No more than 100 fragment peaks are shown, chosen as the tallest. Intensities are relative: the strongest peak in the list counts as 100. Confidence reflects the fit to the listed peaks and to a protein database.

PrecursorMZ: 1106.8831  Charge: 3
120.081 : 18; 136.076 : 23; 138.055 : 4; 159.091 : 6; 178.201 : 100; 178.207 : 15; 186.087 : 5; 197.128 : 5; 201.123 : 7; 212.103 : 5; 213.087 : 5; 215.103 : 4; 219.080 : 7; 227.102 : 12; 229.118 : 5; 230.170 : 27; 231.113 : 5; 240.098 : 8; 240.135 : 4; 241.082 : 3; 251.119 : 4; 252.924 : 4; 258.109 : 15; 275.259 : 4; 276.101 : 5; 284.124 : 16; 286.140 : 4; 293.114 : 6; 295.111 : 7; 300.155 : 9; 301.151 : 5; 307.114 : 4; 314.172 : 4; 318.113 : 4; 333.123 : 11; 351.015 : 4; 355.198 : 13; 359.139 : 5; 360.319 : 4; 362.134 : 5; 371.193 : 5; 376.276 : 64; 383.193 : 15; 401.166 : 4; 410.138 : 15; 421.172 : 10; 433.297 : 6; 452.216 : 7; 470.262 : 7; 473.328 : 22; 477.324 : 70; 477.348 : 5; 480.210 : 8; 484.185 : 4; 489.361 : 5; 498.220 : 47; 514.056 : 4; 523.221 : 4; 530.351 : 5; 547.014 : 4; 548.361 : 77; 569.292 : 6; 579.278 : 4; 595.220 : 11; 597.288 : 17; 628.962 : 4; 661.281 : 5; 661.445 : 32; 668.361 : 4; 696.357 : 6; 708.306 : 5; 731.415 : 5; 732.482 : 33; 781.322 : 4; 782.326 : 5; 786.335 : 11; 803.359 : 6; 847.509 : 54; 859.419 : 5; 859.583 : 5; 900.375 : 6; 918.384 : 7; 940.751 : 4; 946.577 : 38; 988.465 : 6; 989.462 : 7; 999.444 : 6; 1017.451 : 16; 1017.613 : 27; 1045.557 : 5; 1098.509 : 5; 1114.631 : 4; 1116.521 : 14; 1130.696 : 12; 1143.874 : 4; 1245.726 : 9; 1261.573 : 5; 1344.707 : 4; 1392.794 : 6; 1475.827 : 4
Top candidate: QEYPEGVDVVYESVGGAM(+15.99)FDLAVDALATK(+229.16)
Confidence: firm
Could also be: none close
Theoretical neutral mass: 3317.6216 Da
Mass error: +1.8 ppm
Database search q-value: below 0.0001
Organism: Mus musculus
Order not fixed by the main ion series: Q1-E2, P4-V7, Y11-M18
Identified fragments:
immonium F	120.081
immonium Y	136.076
int GGA	186.087
int DL-CO	201.123
int VD	215.103
int AM(+15.99)	219.080
int PE	227.102
int DL	229.118
cleaved tag	230.170
b2-H2O	240.098
b2-NH3	241.082
b2	258.109
int GAM(+15.99)	276.101
int PEG	284.124
int EGV	286.140
int EY	293.114
int M(+15.99)F	295.111
int DLA	300.155
int SVGG	301.151
int VDV	314.172
int GGAM(+15.99)	333.123
int GVDV	371.193
y1	376.276
int PEGV	383.193
int EGVD	401.166
int M(+15.99)FD	410.138
b3	421.172
y2	477.324
int PEGVD	498.220
int M(+15.99)FDL	523.221
y3-H2O	530.351
y3	548.361
int PEGVDV	597.288
y4	661.445
y5	732.482
b7-NH3	786.335
b7	803.359
y6	847.509
b8-H2O	900.375
b8	918.384
y7	946.577
a9	989.462
b9-H2O	999.444
b9	1017.451
y8	1017.613
b10-H2O	1098.509
b10	1116.521
y9	1130.696
y10	1245.726
b11-H2O	1261.573
y11	1392.794
y12-CH4SO	1475.827

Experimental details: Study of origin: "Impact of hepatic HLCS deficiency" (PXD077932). Derived from Mus musculus. Sample details: run type: fraction series; material: liver; genotype: Hlcs floxed; time: 24 h fasted; tmt mix: eGFP-injected control and iCre-injected Hlcs liver knockout; fraction: 15. Digest: trypsin. MS2 spectra: HCD, acquired on Orbitrap Fusion Lumos.